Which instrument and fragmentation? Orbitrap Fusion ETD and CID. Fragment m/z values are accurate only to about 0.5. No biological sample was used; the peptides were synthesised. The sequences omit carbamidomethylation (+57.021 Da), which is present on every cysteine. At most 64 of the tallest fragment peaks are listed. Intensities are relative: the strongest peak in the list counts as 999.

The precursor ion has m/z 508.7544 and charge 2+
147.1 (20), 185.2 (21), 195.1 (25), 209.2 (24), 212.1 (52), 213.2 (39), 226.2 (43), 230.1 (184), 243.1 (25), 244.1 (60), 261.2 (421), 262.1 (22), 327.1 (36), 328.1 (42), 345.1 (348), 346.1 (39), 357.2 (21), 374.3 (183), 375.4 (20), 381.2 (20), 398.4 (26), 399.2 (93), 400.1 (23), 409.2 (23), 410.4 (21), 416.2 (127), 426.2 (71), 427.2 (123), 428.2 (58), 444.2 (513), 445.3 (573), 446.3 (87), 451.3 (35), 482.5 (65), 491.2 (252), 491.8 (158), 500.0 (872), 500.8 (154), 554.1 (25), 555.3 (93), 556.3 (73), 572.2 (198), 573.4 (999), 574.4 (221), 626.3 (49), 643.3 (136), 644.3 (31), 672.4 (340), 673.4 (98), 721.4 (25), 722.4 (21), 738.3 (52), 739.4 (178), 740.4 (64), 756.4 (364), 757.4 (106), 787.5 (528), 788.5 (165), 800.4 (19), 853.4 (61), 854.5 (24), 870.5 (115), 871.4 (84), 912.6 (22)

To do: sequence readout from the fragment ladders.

Precursor m/z = 508.7544, charge = 2+, neutral mass = 1015.494 Da.

y-ion series, C-terminus onward, starting at 19.018 (water plus a proton):
y1 147.1: +128.1 = K/Q
y2 261.2: +114.1 = N
y3 374.3: +113.1 = L/I
y4 445.3: +71.0 = A
y5 573.4: +128.1 = K/Q
y6 672.4: +99.0 = V
y7 787.5: +115.1 = D
Taking the last y ion from MH+ leaves 229.0 = a gap, perhaps D + N, or K/Q + T

We read the b series from the N-terminus, starting from a proton (1.007):
b2 230.1: +229.1 = a gap, perhaps D + N, or K/Q + T
b3 345.1: +115.0 = D
b4 444.2: +99.1 = V
b5 572.2: +128.0 = K/Q
b6 643.3: +71.1 = A
b7 756.4: +113.1 = L/I
b8 870.5: +114.1 = N
What is left from the last b ion to MH+ less water: 128.0 = K/Q

That gives <gap 229.1>DV(K/Q)ALN(K/Q); these steps do not settle the rest. Mass does not tell L from I, so L stands for either.

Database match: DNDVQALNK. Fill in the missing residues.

The gap of 229.1 is DN, calculated 229.070.
The peptide's calculated mass is 1015.493 Da.

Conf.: 99%
Annotation: 147.1 y1, 212.1 b2-H2O, 230.1 b2, 243.1 y2-H2O, 244.1 y2-NH3, 261.2 y2, 327.1 b3-H2O, 328.1 b3-NH3, 345.1 b3, 357.2 y3-NH3, 374.3 y3, 375.4 y3 M+1, 426.2 b4-H2O, 427.2 b4-NH3, 444.2 b4, 445.3 y4, 446.3 y4 M+1, 451.3 y8(2+), 500.0 p-H2O(2+), 555.3 b5-NH3, 572.2 b5, 573.4 y5, 574.4 y5 M+1, 626.3 b6-NH3, 643.3 b6, 644.3 b6 M+1, 672.4 y6, 673.4 y6 M+1, 738.3 b7-H2O, 739.4 b7-NH3, 740.4 b7-NH3 M+1, 756.4 b7, 757.4 b7 M+1, 787.5 y7, 788.5 y7 M+1, 853.4 b8-NH3, 854.5 b8-NH3 M+1, 870.5 b8